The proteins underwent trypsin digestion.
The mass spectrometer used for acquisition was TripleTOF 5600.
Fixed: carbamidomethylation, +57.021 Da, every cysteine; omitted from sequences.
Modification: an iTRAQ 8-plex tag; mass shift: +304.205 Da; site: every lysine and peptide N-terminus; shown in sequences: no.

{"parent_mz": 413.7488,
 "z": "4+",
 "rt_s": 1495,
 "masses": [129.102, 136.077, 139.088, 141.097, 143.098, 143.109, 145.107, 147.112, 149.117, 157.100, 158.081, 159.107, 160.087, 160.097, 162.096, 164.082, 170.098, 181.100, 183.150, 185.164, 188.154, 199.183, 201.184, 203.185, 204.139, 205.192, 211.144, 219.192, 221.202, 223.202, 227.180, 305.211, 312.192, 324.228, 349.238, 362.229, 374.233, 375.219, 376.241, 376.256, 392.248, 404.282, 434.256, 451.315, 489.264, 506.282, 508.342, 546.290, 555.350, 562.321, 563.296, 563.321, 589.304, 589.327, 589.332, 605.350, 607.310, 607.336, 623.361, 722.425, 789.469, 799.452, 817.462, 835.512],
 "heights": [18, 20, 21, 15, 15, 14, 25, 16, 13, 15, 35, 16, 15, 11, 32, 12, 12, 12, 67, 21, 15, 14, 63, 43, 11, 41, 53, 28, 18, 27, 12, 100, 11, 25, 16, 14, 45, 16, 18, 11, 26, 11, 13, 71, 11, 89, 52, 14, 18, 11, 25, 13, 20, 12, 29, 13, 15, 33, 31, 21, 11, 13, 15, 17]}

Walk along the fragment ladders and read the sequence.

For precursor m/z 413.7488 and charge 4+: neutral mass 1650.966 Da.

y ladder, starting at 19.018 for water plus a proton, read from the C-terminus:
y1 451.315: +432.297 = K(+304.21)
y2 508.342: +57.027 = G
y3 623.361: +115.019 = D
y4 722.425: +99.064 = V
y5 835.512: +113.087 = L/I
From the last y ion to the whole peptide (MH+): 816.46 = a stretch that the mass alone does not identify

b ions read from the N-terminal end; the starting point is a proton (1.007):
b1 392.248: +391.241 = S with the terminal +304.21
b2 506.282: +114.034 = N
b3 607.336: +101.054 = T
b5 817.462: +210.126 = possibly L/I + P (order not shown)

Result: SNT<gap 210.126>LVDGK, incomplete where a mass is shown. Read L as L or I.

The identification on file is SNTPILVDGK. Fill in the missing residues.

210.126 = PI (calculated 210.137)
Total: 1650.977 Da calculated, 1650.966 Da from the precursor.

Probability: 99%
Fragment matches:
305.211 tag ion
506.282 b2
451.315 y1
508.342 y2
607.336 b3
623.361 y3
392.248 b1
324.228 int(PIL)
722.425 y4
835.512 y5
817.462 b5
799.452 b5-H2O
605.350 y3-H2O
589.327 b3-H2O
312.192 y3^2+
789.469 a5
489.264 b2-NH3